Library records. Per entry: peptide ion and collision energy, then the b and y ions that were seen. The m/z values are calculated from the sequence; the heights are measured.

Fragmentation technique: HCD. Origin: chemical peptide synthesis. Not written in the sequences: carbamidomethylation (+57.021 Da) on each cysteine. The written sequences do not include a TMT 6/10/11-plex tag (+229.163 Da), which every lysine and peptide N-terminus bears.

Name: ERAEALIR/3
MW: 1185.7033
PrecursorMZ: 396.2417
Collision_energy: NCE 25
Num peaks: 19
175.1190 63 y1
201.1472 4 y3(2+)
236.6657 2 y4(2+)
258.1606 20 b2(2+)
288.2030 20 y2
293.6791 5 b3(2+)
336.7056 2 y6(2+)
358.2004 32 b4(2+)
359.2128 7 b1
393.7190 19 b5(2+)
401.2871 25 y3
414.7561 15 y7(2+)
450.2610 100 b6(2+)
472.3242 53 y4
506.8031 70 b7(2+)
601.3668 16 y5
672.4039 16 y6
786.4307 4 b5
899.5148 18 b6

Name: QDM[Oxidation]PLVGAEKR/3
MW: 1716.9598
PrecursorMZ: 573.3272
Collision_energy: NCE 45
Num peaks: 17
175.1190 38 y1
266.6920 33 y2(2+)
358.2288 32 b1
366.7319 3 y4(2+)
395.2426 6 y5(2+)
444.7769 5 y6(2+)
473.2557 100 b2
501.3189 2 y7(2+)
532.3768 14 y2
549.8453 28 y8(2+)
620.2911 20 b3
661.4194 2 y3
732.4565 8 y4
789.4780 25 y5
888.5464 14 y6
1001.6305 6 y7
1098.6832 14 y8

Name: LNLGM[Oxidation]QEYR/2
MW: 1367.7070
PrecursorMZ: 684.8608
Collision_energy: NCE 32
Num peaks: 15
175.1190 40 y1
338.1823 100 y2
343.2543 35 b1
457.2972 30 b2
467.2249 4 y3
570.3813 22 b3
595.2834 8 y4
627.4027 29 b4
774.4381 11 b5
799.3403 6 y6
902.4967 6 b6
912.4244 3 y7
1026.4673 14 y8
1031.5393 19 b7
1194.6027 6 b8

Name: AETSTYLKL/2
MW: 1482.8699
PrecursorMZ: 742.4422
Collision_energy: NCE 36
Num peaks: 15
301.2073 86 b1
430.2499 100 b2
489.3598 86 y2
531.2976 44 b3
602.4438 43 y3
618.3297 32 b4
676.8950 76 b8(2+)
719.3773 57 b5
765.5072 29 y4
866.5549 19 y5
882.4406 57 b6
953.5869 22 y6
995.5247 40 b7
1054.6345 25 y7
1183.6771 17 y8

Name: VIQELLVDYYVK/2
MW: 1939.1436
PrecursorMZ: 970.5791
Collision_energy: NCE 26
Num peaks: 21
329.2386 48 b1
376.2757 64 y1
442.3227 37 b2
475.3441 24 y2
570.3813 23 b3
638.4075 9 y3
699.4238 38 b4
801.4708 100 y4
812.5079 37 b5
916.4977 53 y5
925.5920 75 b6
1015.5662 56 y6
1024.6604 69 b7
1128.6503 44 y7
1139.6874 100 b8
1241.7343 39 y8
1302.7506 12 b9
1370.7769 11 y9
1498.8354 35 y10
1564.8824 37 b11
1611.9196 39 y11

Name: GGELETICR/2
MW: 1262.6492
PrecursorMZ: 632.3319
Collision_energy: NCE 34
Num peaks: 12
175.1190 90 y1
287.1917 9 b1
335.1496 13 y2
473.2557 37 b3
549.2814 50 y4
586.3398 35 b4
715.3824 100 b5
791.4080 30 y6
816.4301 95 b6
929.5141 40 b7
977.4720 13 y8
1089.5448 26 b8